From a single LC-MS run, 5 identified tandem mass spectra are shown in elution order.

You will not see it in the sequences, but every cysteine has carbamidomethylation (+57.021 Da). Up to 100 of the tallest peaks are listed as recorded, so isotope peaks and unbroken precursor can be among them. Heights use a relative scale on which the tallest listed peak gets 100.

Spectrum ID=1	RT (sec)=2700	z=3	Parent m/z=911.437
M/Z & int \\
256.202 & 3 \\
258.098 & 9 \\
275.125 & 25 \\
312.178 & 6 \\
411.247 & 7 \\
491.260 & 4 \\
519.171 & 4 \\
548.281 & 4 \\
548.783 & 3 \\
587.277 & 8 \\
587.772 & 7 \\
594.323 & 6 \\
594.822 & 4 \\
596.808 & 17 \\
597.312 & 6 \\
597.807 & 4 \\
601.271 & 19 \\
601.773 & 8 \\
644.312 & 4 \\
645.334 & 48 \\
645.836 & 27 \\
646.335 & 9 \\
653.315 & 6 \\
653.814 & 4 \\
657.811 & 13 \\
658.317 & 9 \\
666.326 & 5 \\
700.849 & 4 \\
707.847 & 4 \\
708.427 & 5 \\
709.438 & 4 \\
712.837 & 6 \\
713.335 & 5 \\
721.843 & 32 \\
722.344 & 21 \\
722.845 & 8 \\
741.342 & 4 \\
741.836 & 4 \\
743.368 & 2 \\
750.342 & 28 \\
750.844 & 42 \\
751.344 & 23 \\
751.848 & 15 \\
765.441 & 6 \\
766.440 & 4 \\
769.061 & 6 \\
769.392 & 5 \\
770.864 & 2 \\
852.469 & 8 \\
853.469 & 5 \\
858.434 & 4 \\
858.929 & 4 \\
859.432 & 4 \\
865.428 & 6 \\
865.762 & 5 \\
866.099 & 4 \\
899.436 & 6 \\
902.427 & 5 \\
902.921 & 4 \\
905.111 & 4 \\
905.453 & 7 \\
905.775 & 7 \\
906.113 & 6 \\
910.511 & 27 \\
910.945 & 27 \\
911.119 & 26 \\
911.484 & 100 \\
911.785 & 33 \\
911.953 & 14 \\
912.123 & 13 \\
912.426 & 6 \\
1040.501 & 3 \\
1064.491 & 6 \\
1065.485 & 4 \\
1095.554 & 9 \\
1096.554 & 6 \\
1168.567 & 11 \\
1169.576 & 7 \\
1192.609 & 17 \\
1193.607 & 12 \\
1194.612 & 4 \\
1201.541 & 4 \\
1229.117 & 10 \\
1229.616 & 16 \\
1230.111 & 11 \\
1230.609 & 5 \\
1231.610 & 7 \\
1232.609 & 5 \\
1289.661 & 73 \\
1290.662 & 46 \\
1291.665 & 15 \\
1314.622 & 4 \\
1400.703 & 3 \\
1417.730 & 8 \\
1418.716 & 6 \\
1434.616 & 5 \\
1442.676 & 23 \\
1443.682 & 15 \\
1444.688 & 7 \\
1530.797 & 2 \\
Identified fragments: 899.436: y(8), 1095.554: y(10), 548.281: y(10)(2+), 1192.609: y(11), 596.808: y(11)(2+), 1289.661: y(12), 645.334: y(12)(2+), 1417.730: y(13), 1530.797: y(14), 1229.117: y(24)(2+), 865.428: y(25)(3+), 275.125: b(2), 1201.541: b(12), 601.271: b(12)(2+), 1314.622: b(13), 657.811: b(13)(2+), 1442.676: b(14), 721.843: b(14)(2+), 1400.703: y(13)-NH3, 700.849: y(13)-NH3(2+), 712.837: b(14)-H2O(2+), 905.111: p-H2O(3+), 911.119: p(3+), 548.783: y(10)(2+) isotope, 597.312: y(11)(2+) isotope, 601.773: b(12)(2+) isotope, 645.836: y(12)(2+) isotope, 646.335: y(12)(2+) 2nd isotope, 658.317: b(13)(2+) isotope, 713.335: b(14)-H2O(2+) isotope, 722.344: b(14)(2+) isotope, 722.845: b(14)(2+) 2nd isotope, 865.762: y(25)(3+) isotope, 866.099: y(25)(3+) 2nd isotope, 905.453: p-H2O(3+) isotope, 1096.554: y(10) isotope, 1193.607: y(11) isotope, 1194.612: y(11) 2nd isotope, 1229.616: y(24)(2+) isotope, 1230.111: y(24)(2+) 2nd isotope, 1230.609: y(24)(2+) 3rd isotope, 1290.662: y(12) isotope, 1291.665: y(12) 2nd isotope, 1443.682: b(14) isotope, 1444.688: b(14) 2nd isotope
Rank 1: HHSDGSVSLSGHLQPPPVTTEQHGAR selected as M+1
ID confidence: 90%
Intensity explained: 53% | Cleavages seen: 8 of 25 | Protein's organism: Homo sapiens

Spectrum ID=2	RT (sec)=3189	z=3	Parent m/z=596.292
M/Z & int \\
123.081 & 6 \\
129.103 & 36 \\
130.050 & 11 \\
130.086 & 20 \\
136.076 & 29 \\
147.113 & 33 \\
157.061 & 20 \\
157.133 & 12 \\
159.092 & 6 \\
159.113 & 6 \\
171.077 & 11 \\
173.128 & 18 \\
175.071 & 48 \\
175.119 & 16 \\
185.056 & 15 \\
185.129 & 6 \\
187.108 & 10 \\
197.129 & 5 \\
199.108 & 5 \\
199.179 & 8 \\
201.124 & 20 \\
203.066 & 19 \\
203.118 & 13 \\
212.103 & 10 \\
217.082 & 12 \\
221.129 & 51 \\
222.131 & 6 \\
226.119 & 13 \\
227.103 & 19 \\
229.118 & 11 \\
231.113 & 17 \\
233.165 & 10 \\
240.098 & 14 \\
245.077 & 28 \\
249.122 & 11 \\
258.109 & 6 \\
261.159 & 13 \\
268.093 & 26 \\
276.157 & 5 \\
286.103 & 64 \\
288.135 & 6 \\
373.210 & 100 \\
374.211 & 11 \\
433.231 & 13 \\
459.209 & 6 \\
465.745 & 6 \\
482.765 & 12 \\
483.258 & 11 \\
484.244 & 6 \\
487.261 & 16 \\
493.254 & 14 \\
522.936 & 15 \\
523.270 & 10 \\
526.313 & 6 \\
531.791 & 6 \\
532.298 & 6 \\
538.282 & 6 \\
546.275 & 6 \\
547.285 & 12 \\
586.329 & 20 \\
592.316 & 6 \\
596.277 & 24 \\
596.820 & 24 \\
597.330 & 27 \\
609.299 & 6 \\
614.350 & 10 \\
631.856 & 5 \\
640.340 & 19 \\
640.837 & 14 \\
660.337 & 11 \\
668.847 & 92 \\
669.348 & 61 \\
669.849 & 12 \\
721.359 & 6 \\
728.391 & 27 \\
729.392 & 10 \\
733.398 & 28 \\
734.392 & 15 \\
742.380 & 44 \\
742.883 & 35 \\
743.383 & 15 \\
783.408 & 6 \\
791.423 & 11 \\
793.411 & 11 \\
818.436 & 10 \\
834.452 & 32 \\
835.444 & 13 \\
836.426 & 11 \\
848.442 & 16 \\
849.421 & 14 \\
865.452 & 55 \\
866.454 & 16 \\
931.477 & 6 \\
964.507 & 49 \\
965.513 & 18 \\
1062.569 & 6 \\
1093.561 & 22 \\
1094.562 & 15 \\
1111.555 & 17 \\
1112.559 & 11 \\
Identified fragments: 147.113: y(1), 276.157: y(2), 373.210: y(3), 187.108: y(3)(2+), 614.350: y(5), 728.391: y(6), 865.452: y(7), 433.231: y(7)(2+), 482.765: y(8)(2+), 1093.561: y(9), 547.285: y(9)(2+), 640.340: y(11)(2+), 668.847: y(12)(2+), 742.380: y(13)(2+), 836.426: y(15)(2+), 203.066: b(2), 129.103: y(1)-H2O, 130.086: y(1)-NH3, 483.258: y(4)-H2O, 484.244: y(4)-NH3, 538.282: y(9)-H2O(2+), 660.337: y(12)-NH3(2+), 185.056: b(2)-H2O, 286.103: b(3)-H2O, 175.071: a(2), 199.108: internal PE-CO, 201.124: internal VE-CO, 221.129: internal TF-CO, 226.119: internal QP, 227.103: internal PE, 229.118: internal VE, 231.113: internal TF-H2O, 249.122: internal TF, 493.254: internal HNLQ, 222.131: internal TF-CO isotope, 374.211: y(3) isotope, 640.837: y(11)(2+) isotope, 669.348: y(12)(2+) isotope, 669.849: y(12)(2+) 2nd isotope, 729.392: y(6) isotope, 742.883: y(13)(2+) isotope, 743.383: y(13)(2+) 2nd isotope, 866.454: y(7) isotope, 1094.562: y(9) isotope
Rank 1: N(deam)STFGSVEVHNLQPEK
ID confidence: 99%
Intensity explained: 59% | Cleavages seen: 13 of 15 | Protein's organism: Homo sapiens

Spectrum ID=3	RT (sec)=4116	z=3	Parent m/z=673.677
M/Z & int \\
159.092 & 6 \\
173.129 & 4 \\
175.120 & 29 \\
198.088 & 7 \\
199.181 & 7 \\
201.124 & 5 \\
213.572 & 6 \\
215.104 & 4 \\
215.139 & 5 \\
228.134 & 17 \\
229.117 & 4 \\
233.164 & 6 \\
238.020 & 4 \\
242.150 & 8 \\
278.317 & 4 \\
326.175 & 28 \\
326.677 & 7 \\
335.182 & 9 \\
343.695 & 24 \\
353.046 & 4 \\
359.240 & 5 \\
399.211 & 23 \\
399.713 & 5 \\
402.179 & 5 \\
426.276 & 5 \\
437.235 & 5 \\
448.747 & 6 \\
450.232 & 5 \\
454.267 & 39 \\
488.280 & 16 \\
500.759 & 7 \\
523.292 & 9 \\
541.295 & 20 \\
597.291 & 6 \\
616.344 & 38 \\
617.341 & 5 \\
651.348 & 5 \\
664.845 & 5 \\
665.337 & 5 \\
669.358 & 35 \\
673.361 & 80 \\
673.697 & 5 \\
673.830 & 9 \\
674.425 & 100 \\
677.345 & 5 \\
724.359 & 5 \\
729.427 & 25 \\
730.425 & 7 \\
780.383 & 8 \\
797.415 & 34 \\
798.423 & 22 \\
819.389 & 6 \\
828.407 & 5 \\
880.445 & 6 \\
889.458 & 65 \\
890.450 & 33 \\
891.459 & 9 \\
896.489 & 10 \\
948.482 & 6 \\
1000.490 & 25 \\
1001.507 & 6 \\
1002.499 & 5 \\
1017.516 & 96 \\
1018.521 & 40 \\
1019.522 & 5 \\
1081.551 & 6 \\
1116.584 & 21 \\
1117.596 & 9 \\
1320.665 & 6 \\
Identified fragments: 175.120: y(1), 359.240: y(3), 488.280: y(4), 616.344: y(5), 729.427: y(6), 889.458: y(7), 1017.516: y(8), 1116.584: y(9), 1000.490: y(8)-NH3, 173.129: internal LS-CO, 201.124: internal LS, 228.134: internal QV, 242.150: internal IQ, 402.179: internal QCI, 617.341: y(5) isotope, 730.425: y(6) isotope, 1018.521: y(8) isotope, 1019.522: y(8) 2nd isotope, 1117.596: y(9) isotope
Rank 1: (ac)-M(ox)LSAVSQQVQCIQEALR
ID confidence: 90%
Intensity explained: 39% | Cleavages seen: 8 of 16 | Protein's organism: Homo sapiens

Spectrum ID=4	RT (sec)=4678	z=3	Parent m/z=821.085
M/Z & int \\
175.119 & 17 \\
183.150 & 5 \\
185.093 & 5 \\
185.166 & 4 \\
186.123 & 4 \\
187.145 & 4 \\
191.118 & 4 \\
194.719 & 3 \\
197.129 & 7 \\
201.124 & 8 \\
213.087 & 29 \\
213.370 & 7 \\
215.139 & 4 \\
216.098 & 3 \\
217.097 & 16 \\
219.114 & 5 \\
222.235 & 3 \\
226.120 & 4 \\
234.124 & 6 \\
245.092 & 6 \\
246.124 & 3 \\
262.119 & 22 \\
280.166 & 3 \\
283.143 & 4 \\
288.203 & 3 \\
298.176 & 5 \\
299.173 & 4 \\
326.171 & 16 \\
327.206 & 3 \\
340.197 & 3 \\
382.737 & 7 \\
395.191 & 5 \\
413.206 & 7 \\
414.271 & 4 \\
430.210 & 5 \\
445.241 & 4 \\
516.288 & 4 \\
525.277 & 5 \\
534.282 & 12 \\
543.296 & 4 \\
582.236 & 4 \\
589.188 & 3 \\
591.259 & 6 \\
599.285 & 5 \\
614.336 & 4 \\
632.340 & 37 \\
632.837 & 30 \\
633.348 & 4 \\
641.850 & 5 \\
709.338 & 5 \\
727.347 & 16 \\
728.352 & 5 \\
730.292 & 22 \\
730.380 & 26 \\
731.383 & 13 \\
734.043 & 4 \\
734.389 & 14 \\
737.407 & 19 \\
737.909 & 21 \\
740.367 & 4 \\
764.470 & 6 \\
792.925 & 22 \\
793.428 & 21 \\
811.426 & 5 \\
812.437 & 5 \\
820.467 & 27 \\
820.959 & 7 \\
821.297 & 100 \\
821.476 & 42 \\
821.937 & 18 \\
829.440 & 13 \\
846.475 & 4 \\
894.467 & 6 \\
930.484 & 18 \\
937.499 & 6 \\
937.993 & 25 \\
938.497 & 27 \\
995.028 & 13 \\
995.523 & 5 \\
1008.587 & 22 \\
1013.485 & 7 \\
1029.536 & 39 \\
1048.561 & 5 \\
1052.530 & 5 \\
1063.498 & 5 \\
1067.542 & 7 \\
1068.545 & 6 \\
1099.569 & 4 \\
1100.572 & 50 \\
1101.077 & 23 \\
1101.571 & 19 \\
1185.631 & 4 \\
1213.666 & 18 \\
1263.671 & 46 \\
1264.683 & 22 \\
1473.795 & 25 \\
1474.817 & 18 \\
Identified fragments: 175.119: y(1), 730.380: y(6), 829.440: y(7), 930.484: y(8), 1067.542: y(9), 534.282: y(9)(2+), 1263.671: y(11), 632.340: y(11)(2+), 1473.795: y(13), 737.407: y(13)(2+), 894.467: y(15)(2+), 937.993: y(16)(2+), 1100.572: y(19)(2+), 262.119: b(2), 811.426: y(7)-H2O, 525.277: y(9)-H2O(2+), 792.925: y(14)-NH3(2+), 245.092: b(2)-NH3, 234.124: a(2), 185.093: internal PN(deam)-CO, 187.145: internal IT-CO, 197.129: internal PV, 201.124: internal IS, 213.087: internal PN(deam), 215.139: internal IT, 226.120: internal QP, 280.166: internal TVP-H2O, 298.176: internal TVP, 326.171: internal PN(deam)I, 413.206: internal PN(deam)IS, 599.285: internal PN(deam)ISW, 632.837: y(11)(2+) isotope, 731.383: y(6) isotope, 737.909: y(13)(2+) isotope, 793.428: y(14)-NH3(2+) isotope, 938.497: y(16)(2+) isotope, 1068.545: y(9) isotope, 1101.077: y(19)(2+) isotope, 1101.571: y(19)(2+) 2nd isotope, 1264.683: y(11) isotope
Rank 1: FNPN(deam)ISWQPIPVHTVPITEDR
ID confidence: 95%
Intensity explained: 53% | Cleavages seen: 10 of 20 | Protein's organism: Homo sapiens

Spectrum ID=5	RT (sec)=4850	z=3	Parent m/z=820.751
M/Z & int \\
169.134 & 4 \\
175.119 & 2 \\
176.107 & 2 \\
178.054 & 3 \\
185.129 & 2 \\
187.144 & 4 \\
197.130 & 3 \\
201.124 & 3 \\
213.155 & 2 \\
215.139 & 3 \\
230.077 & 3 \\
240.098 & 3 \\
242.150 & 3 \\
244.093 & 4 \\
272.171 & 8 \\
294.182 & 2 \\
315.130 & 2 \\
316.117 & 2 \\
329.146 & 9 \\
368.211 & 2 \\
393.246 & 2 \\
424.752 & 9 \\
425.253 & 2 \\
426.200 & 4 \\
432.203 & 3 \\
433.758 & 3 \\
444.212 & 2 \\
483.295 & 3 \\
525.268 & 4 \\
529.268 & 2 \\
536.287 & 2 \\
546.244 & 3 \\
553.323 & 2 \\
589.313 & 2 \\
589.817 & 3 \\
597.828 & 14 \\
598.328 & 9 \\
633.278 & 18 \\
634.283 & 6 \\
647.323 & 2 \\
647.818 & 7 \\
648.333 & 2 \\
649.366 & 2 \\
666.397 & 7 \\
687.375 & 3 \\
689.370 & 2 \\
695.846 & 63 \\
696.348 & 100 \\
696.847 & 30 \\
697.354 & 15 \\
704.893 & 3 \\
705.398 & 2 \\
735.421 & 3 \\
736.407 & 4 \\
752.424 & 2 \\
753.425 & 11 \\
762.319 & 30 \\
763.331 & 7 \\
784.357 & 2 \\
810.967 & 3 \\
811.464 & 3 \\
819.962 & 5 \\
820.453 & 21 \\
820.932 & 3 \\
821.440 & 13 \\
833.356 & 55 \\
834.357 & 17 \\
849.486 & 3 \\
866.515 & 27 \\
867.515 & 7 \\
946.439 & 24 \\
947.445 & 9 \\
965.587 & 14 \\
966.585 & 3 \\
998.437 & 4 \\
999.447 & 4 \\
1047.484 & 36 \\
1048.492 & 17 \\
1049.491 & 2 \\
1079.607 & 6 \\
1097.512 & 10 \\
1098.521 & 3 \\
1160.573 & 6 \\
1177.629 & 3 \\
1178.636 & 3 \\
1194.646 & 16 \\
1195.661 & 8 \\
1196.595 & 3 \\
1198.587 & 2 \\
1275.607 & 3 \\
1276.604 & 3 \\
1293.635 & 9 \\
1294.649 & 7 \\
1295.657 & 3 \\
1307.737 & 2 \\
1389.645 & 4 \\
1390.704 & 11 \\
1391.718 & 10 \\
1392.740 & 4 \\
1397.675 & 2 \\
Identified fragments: 175.119: y(1), 272.171: y(2), 432.203: y(3), 546.244: y(4), 633.278: y(5), 762.319: y(6), 833.356: y(7), 946.439: y(8), 1047.484: y(9), 1160.573: y(10), 1275.607: y(11), 1389.645: y(12), 329.146: internal VND, 634.283: y(5) isotope, 834.357: y(7) isotope, 947.445: y(8) isotope, 1048.492: y(9) isotope, 1049.491: y(9) 2nd isotope, 1276.604: y(11) isotope
Rank 1: (ac)-M(ox)RDVVLSIVNDLTIAESNCPR
ID confidence: 90%
Intensity explained: 30% | Cleavages seen: 12 of 20 | Protein's organism: Homo sapiens

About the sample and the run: Organism of origin: Homo sapiens. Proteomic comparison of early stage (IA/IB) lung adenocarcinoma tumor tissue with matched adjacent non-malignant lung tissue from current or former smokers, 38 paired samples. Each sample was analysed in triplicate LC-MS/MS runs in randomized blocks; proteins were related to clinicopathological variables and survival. Sample conditions: material: lung tissue; clinical group: adjacent non-malignant lung tissue; method: nanoLC-MS/MS, Q Exactive Plus, data-dependent, label-free. Protein digestion was performed with trypsin. The fragmentation method was HCD.